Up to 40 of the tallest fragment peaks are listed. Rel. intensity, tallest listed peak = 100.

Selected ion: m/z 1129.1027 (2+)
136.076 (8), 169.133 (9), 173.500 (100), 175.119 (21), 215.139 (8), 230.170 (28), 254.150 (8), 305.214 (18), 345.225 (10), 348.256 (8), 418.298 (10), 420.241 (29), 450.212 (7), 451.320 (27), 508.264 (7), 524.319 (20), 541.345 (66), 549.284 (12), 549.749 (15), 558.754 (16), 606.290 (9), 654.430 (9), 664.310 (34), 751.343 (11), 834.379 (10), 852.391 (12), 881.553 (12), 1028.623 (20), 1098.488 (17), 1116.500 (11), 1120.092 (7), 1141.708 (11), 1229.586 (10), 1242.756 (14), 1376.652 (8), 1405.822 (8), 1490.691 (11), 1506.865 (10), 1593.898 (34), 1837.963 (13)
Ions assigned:
- 175.119: y1 +R
- 345.225: y3 +GL
- 541.345: y5 +PV
- 654.430: y6 +I
- 881.553: y8 +NL
- 1028.623: y9 +F
- 1141.708: y10 +L
- 1242.756: y11 +T
- 1405.822: y12 +Y
- 1506.865: y13 +T
- 1593.898: y14 +S
- 1837.963: y16 +ED
- 420.241: b1 +[+304.2071]-D
- 549.284: b2 +E
- 664.310: b3 +D
- 751.343: b4 +S
- 852.391: b5 +T
- 1116.500: b7 +YT
- 1229.586: b8 +L
- 1376.652: b9 +F
- 1490.691: b10 +N
- 524.319: y5-NH3
- 834.379: b5-H2O
- 1098.488: b7-H2O
- 1120.092: precursor-H2O++
- 215.139: int(TL)
- 254.150: int(PVG)
- 136.076: Y immonium
- 305.214: whole tag
Assignment: [+304.2071]-DEDSTYTLFNLIPVGLR
Conf.: 99%
Not ruled out: none
Elemental formula: C96[13C]7H162N22[15N]2O32 | Monoisotopic mass: 2256.1963 Da | Source protein: Fibroblast growth factor 13 (Fgf13, Q9ERW3) | Position in protein: 94-110 | Precursor neutral mass: 2256.191 Da

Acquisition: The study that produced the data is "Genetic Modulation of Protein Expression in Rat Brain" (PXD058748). The sample originates from Rattus norvegicus. Experimental condition: material: whole brain. The peptides result from digestion with trypsin. The mass spectrometer used was Orbitrap Fusion, with HCD as the fragmentation method.